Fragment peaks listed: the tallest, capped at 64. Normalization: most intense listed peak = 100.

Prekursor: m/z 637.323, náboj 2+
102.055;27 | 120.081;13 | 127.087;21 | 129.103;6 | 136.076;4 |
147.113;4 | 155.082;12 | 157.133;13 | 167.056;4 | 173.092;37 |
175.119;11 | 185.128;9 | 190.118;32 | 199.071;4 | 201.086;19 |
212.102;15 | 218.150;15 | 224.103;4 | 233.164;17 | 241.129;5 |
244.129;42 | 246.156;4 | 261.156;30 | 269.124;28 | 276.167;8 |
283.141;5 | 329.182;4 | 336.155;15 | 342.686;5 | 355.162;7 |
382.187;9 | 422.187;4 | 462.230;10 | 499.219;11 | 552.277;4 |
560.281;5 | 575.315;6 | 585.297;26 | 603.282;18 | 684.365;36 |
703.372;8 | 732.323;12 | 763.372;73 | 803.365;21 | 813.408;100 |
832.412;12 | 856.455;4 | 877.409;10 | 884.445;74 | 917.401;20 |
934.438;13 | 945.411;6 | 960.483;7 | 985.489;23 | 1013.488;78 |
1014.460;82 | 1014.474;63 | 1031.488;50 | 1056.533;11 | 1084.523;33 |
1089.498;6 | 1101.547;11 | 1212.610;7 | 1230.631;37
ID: ALEQEQLSEAR (confidence 90%)
Formula: C52H88N16O21; Matched intensity: 8%; Bond coverage: 8 of 10; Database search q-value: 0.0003; Precursor neutral mass: 1272.631 Da
Labelled peaks:
  175.119 y1
  246.156 y2
  462.230 y4
  575.315 y5
  703.372 y6
  832.412 y7
  960.483 y8
  185.128 b2
  157.133 a2
  102.055 immonium E

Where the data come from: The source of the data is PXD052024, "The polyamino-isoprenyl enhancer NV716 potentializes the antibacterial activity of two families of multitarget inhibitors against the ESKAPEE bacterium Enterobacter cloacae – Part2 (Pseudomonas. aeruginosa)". The sample originates from Pseudomonas aeruginosa BWHPSA046. Experimental condition: strain: PAO1; material: total cell lysate; extract: streptavidin enrichment of desthiobiotin-clicked proteins. Digestion of the proteins employed trypsin. Instrument used: Q Exactive Plus. Fragment m/z values are singly charged equivalents where a charge could be assigned, and as recorded otherwise.